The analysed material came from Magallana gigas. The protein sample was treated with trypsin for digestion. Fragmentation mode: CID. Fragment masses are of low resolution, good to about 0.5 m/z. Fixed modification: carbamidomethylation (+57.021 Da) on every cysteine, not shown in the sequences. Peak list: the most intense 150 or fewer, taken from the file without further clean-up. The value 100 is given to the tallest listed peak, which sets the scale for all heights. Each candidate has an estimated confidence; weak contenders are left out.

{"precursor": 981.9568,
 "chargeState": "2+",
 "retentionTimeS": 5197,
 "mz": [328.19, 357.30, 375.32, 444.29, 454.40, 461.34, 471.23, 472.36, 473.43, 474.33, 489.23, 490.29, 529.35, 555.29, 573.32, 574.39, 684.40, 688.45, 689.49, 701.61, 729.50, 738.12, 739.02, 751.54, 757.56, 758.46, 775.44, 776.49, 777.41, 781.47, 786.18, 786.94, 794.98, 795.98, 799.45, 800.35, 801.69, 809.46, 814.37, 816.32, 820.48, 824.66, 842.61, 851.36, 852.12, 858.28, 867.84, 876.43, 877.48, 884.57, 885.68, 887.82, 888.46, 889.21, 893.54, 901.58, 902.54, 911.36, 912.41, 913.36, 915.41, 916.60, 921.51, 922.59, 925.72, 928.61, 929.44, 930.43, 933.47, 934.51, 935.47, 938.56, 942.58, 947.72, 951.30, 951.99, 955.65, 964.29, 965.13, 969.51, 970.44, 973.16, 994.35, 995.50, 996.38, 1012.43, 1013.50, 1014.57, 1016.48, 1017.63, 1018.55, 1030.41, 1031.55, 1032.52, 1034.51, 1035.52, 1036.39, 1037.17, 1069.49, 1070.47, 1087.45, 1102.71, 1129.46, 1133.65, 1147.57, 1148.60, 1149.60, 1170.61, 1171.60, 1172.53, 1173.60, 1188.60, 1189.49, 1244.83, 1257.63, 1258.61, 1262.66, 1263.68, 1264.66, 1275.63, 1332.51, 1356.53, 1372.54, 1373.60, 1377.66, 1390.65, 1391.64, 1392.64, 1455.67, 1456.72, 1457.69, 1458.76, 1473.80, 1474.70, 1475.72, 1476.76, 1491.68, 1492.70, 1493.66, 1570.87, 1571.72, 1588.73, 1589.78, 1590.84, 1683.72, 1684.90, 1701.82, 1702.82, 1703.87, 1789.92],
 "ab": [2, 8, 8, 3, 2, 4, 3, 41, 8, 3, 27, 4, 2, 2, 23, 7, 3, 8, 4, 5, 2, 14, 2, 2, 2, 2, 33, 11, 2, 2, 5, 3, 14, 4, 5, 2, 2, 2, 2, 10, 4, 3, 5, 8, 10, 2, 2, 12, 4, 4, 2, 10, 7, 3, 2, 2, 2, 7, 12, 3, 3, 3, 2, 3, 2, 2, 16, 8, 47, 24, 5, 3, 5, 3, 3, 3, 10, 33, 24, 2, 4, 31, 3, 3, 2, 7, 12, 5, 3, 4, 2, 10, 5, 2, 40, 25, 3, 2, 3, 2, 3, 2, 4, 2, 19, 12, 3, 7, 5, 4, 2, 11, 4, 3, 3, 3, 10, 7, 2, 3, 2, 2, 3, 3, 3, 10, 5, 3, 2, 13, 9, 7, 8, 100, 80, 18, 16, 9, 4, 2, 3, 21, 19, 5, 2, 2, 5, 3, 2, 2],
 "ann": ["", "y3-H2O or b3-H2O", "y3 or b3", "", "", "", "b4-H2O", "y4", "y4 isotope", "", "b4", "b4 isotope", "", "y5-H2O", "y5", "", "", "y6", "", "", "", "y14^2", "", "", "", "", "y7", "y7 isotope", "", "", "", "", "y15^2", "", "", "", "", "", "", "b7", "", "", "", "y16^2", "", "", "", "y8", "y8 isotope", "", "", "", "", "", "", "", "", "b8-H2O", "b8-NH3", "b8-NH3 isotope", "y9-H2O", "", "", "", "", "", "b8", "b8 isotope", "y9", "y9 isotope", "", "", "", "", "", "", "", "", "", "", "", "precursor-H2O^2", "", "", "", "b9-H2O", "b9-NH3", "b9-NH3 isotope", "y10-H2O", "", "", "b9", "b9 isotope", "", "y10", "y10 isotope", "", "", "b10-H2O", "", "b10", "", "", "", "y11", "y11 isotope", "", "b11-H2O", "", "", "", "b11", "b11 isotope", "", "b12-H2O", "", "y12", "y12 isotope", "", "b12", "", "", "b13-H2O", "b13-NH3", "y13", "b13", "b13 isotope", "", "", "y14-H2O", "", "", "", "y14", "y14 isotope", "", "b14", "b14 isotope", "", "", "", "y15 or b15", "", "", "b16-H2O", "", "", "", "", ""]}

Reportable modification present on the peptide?
None to report.

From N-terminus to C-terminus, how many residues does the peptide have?
Residue count: 18.

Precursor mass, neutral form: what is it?
Take the m/z, subtract 1.00728, multiply what remains by 2, and you get 1961.899 Da.

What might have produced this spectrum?
CTLNPDDLTGTSDTPISR (very strong)

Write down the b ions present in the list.
b4, b7, b8, b9, b10, b11, b12, b13 and b14.